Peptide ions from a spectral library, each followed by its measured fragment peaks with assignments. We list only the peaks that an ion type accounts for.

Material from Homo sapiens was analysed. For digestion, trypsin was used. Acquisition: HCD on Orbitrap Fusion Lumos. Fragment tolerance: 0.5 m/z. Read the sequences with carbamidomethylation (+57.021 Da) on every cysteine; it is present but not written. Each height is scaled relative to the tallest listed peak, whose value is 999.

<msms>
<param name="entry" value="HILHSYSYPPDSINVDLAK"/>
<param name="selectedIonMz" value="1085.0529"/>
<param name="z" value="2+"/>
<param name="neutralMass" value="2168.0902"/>
<x>218.1 251.1 346.2 364.1 446.2 501.2 502.3 588.3 659.4 751.2 820.3 838.4 839.4 859.3 860.5 894.4 960.1 973.5 976.5 983.5 984.7 1001.5 1002.4 1071.5 1072.5 1076.2 1150.7 1168.6 1169.6 1331.8 1418.7 1419.6 1581.7 1668.7 1805.7 1806.8</x>
<rel>86 336 234 194 146 234 75 201 179 120 152 453 125 193 110 78 107 160 113 366 166 503 256 133 89 156 75 999 455 165 281 105 83 91 129 108</rel>
<assignment>"y2" "b2" "b3-H2O" "b3" "y4" "b4" "b4 iso1" "b5" "y6" "b6" "b7-H2O" "b7" "b7 iso1" "y8" "y8 iso1" "y16-H2O++" "y17++" "a8" "b17++" "b8-H2O" "b8-H2O iso1" "b8" "b8 iso1" "y10" "y10 iso1" "p-H2O++" "y11-H2O" "y11" "y11 iso1" "y12" "y13" "y13 iso1" "y14" "y15" "y16" "y16 iso1"</assignment>
</msms>
Est. probability: 0.99

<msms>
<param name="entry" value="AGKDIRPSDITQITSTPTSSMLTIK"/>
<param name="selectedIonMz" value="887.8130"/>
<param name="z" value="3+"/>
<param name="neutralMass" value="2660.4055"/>
<x>242.2 260.1 372.2 489.2 527.3 577.9 633.0 641.6 692.3 698.3 779.4 912.5 940.6 977.5 978.5 1078.6 1079.6 1136.6 1154.6 1155.6 1165.6 1166.6 1266.6 1267.6 1282.7 1283.6</x>
<rel>186 168 152 174 144 228 521 512 170 155 186 150 279 999 531 236 169 147 280 155 322 283 617 414 301 221</rel>
<assignment>"y2-H2O" "y2" "b4" "y9++" "b10++" "b11++" "b12-H2O++" "b12++" "y6" "b13++" "y7" "a9" "b9" "y9" "y9 iso1" "y10" "y10 iso1" "b11-H2O or y21-H2O++" "b11" "b11 iso1" "y11" "y11 iso1" "y12" "y12 iso1" "b12" "b12 iso1"</assignment>
</msms>
Est. probability: 0.99

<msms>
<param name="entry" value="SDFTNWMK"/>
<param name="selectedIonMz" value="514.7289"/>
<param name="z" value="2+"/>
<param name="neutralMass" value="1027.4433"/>
<x>120.2 129.1 130.1 147.2 159.1 175.1 185.2 203.1 260.1 278.2 332.0 350.1 413.9 451.1 464.2 465.3 561.2 578.3 579.2 662.3 679.3 680.3 826.3 827.4 923.4 941.4 942.4</x>
<rel>999 200 201 287 86 527 118 579 73 260 53 73 177 46 251 58 65 407 122 58 944 323 916 490 39 156 87</rel>
<assignment>"imm. F" "y1-H2O" "y1-NH3" "y1" "imm. W" "a2" "b2-H2O" "b2" "y2-H2O" "y2" "b3-H2O" "b3" "y6++" "b4" "y3" "y3 iso1" "y4-NH3" "y4" "y4 iso1" "y5-NH3" "y5" "y5 iso1" "y6" "y6 iso1" "y7-H2O" "y7" "y7 iso1"</assignment>
</msms>
Est. probability: 0.99